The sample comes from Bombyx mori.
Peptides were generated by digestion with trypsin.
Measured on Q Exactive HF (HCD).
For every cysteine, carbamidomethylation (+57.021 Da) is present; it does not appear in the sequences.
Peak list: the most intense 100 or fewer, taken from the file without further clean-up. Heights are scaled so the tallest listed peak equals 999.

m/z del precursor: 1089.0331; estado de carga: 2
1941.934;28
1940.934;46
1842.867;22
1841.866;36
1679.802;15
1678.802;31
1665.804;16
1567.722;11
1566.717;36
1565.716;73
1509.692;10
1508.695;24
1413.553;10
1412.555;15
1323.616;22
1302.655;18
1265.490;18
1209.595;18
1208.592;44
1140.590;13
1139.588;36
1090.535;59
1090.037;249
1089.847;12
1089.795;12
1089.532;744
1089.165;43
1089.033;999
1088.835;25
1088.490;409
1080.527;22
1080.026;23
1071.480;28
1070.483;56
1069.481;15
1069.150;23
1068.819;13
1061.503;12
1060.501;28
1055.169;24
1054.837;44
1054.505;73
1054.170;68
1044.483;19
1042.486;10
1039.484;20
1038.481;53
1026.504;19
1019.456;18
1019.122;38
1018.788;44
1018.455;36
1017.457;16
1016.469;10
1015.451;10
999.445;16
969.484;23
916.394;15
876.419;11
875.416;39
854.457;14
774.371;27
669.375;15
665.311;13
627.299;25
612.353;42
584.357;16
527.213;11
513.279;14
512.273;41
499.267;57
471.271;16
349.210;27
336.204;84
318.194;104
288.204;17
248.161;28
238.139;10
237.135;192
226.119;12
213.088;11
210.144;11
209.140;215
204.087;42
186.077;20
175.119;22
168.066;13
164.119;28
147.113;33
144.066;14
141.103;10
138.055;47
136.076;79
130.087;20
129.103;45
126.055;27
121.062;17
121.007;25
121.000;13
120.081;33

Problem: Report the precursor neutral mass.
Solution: Neutral mass: 2176.052 Da; formula: (m/z − 1.00728) × 2.

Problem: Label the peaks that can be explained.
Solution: 147.113: y1+ +K | 248.161: y2+ +T | 349.210: y3+ +T | 512.273: y4+ +Y | 627.299: y5+ +D | 774.371: y6+ +F | 875.416: y7+ +T | 1038.481: y8+ +Y | 1208.592: y10+ +GI | 1323.616: y11+ +D | 1508.695: y13+ +GQ | 1565.716: y14+ +G | 1678.802: y15+ +L | 1841.866: y16+ +Y | 1940.934: y17+ +V | 237.135: b2+ +HV | 336.204: b3+ +V | 499.267: b4+ +Y | 612.353: b5+ +L | 669.375: b6+ +G | 854.457: b8+ +GQ | 969.484: b9+ +D | 1026.504: b10+ +G | 1139.588: b11+ +I | 1302.655: b12+ +Y | 1665.804: b15+ +TFD | 129.103: y1-H2O+ | 130.087: y1-NH3+ | 318.194: b3-H2O+ | 209.140: a2+ | 471.271: a4+ | 584.357: a5+ | 1080.026: precursor-H2O++ | 1089.033: precursor++ | 527.213: int. YTFD | 120.081: Imm-F | 136.076: Imm-Y | 210.144: a2+ 13C | 238.139: b2+ 13C | 513.279: y4+ 13C | 876.419: y7+ 13C | 1039.484: y8+ 13C | 1080.527: precursor-H2O++ 13C | 1089.532: precursor++ 13C | 1090.037: precursor++ 13C2 | 1090.535: precursor++ 13C3 | 1140.590: b11+ 13C | 1209.595: y10+ 13C | 1509.692: y13+ 13C | 1566.717: y14+ 13C | 1567.722: y14+ 13C2 | 1679.802: y15+ 13C | 1842.867: y16+ 13C | 1941.934: y17+ 13C

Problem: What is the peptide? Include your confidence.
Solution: HVVYLGGQDGIYTFDYTTK (99%)

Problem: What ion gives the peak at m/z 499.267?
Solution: mz=499.267; ion=b4+; description=the first 4 residues (HVVY), charge 1+